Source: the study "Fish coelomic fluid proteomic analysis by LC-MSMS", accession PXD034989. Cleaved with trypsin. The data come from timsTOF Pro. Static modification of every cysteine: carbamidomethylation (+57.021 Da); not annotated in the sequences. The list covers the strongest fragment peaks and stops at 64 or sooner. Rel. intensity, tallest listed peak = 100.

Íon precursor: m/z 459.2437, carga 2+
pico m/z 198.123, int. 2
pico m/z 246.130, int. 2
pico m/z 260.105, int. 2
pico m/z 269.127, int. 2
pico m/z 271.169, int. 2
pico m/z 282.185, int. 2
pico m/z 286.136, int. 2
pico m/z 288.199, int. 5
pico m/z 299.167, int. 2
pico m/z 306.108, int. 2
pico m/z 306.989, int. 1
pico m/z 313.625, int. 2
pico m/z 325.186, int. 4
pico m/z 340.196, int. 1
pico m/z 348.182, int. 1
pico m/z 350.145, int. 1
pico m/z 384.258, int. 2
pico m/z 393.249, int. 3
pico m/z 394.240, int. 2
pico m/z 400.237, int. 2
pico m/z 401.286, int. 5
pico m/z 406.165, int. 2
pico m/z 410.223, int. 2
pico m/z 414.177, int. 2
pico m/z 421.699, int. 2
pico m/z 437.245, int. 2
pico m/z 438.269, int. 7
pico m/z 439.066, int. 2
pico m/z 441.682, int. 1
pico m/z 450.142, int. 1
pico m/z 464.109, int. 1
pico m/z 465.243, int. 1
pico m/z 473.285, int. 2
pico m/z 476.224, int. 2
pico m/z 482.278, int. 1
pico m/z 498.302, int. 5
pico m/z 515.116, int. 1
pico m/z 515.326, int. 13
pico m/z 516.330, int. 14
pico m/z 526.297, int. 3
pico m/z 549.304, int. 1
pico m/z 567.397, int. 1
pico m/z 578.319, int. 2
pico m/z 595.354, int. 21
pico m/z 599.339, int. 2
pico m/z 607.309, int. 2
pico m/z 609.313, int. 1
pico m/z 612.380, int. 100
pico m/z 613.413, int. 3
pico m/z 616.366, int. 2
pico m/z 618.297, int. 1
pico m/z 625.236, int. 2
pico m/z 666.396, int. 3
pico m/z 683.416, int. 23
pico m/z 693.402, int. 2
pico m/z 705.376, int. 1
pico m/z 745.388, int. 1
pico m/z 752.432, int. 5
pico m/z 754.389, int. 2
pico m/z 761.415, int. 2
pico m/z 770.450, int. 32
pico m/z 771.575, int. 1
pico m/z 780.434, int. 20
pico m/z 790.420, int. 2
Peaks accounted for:
y2 288.20
y3 401.29
y4 515.33
y5 612.38
y6 683.42
y7 770.45
b3 306.11
y3-NH3 384.26
y4-NH3 498.30
y5-NH3 595.35
y6-NH3 666.40
y7-H2O 752.43
PNL internal 325.19
PNLL internal 438.27
Top hit: M[+15.9949]SAPNLLR
Chance of being right: 99%
Precursor error: -7.8 ppm; Share of listed intensity explained: 66%; Bond coverage: 6 of 7; Observed mass: 916.473 Da; Residues the ladder does not order: L7-R8